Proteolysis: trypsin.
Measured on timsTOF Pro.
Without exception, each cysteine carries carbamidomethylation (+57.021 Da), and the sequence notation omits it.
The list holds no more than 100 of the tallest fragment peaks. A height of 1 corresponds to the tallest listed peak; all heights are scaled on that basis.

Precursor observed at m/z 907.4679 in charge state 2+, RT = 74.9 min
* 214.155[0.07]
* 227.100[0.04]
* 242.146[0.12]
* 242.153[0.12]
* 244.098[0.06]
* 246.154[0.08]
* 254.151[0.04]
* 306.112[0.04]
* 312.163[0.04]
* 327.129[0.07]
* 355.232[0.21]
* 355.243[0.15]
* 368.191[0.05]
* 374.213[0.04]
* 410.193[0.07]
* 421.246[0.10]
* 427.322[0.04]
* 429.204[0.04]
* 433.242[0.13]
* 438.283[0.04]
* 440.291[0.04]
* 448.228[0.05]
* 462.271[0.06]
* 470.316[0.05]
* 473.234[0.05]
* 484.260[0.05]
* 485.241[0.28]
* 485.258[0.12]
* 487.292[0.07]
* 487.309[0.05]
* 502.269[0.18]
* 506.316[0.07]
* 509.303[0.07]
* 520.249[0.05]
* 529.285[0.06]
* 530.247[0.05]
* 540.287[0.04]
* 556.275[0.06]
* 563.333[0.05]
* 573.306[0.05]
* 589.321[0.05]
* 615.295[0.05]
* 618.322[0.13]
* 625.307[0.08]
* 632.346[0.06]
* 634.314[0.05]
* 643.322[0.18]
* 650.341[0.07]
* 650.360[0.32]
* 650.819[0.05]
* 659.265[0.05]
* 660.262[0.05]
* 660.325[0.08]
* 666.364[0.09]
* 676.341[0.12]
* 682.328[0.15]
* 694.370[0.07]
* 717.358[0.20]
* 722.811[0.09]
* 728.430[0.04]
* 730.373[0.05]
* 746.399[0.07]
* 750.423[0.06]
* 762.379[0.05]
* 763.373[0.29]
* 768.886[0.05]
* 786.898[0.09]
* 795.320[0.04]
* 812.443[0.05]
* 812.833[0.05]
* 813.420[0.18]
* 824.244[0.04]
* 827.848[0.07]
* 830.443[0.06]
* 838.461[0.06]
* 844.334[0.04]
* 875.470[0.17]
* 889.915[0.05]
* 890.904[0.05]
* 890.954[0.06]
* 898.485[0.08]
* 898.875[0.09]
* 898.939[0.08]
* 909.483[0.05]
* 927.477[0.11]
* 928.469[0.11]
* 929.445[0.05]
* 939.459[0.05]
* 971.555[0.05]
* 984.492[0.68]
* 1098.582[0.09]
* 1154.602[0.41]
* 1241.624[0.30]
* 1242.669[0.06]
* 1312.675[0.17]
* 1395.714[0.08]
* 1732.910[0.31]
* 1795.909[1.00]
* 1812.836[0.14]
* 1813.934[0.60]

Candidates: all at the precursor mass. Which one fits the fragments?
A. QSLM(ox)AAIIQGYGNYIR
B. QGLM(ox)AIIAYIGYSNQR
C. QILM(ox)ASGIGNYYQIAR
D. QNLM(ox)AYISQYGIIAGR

Answer: C, QILM(ox)ASGIGNYYQIAR.

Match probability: 0.99
Ions assigned:
a(2) 214.155
b(2) 242.153
y(2) 246.154
internal M(ox)AS 306.112
b(3) 355.232
internal ILM(ox) 374.213
b(4)-18 484.260
b(4)-17 485.241
y(4) 487.292
b(4) 502.269
b(5)-17 556.275
b(5) 573.306
b(6)-17 643.322
y(5) 650.360
b(7) 717.358
y(14)^2+ 786.898
b(8)-18 812.443
y(6) 813.420
b(8) 830.443
prec-64^2+ 875.470
prec-17^2+ 898.939
y(7) 927.477
y(8) 984.492
y(10) 1154.602
y(11) 1241.624
y(12) 1312.675
prec 1813.934